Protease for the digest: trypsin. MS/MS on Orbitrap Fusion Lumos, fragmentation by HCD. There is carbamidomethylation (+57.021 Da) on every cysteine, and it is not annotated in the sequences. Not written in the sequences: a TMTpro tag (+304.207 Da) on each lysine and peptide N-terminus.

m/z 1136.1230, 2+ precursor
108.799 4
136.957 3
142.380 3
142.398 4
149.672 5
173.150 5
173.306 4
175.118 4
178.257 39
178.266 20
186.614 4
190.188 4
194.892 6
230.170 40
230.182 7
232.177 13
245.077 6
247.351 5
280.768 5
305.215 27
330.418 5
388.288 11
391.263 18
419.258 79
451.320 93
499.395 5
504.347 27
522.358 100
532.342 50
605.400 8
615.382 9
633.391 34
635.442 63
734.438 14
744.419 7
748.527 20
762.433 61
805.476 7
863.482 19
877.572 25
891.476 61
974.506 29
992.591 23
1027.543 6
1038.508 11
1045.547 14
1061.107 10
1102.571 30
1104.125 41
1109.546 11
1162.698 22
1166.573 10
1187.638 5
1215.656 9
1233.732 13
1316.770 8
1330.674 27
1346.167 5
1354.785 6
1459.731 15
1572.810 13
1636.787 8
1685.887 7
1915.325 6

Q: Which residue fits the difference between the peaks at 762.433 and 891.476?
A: Gap: 129.043 | Match: glutamate (E) | Residue mass: 129.043

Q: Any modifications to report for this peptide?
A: Yes, this peptide has oxidation on M6.

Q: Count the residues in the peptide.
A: 15 residues long.

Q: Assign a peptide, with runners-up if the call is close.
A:
#1 NLTEEM[Oxidation]AGLDEIIAK (99%)

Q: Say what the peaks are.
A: 522.358: y2; 451.320: y1; 419.258: b1; 635.442: y3; 762.433: b4; 891.476: b5; 532.342: b2; 1104.125: parent-CH4SO++; 633.391: b3; 1102.571: b8-CH4SO; 305.215: tag ion; 1330.674: b10-CH4SO; 504.347: a2; 877.572: y5; 992.591: y6; 1162.698: y8; 748.527: y4; 863.482: a5; 391.263: a1; 1459.731: b11-CH4SO; 1045.547: b7-CH4SO; 734.438: a4; 1233.732: y9; 1572.810: b12-CH4SO; 1109.546: b7; 1038.508: b6; 1166.573: b8; 1215.656: b9-CH4SO; 615.382: b3-H2O; 605.400: a3; 1316.770: y10-CH4SO; 1685.887: b13-CH4SO; 744.419: b4-H2O; 245.077: int. DE

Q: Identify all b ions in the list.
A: b1, b2, b3, b4, b5, b6, b7 and b8.

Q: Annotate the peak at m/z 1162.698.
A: That peak, m/z 1162.698, is y8: the last 8 residues (GLDEIIAK), charge 1+.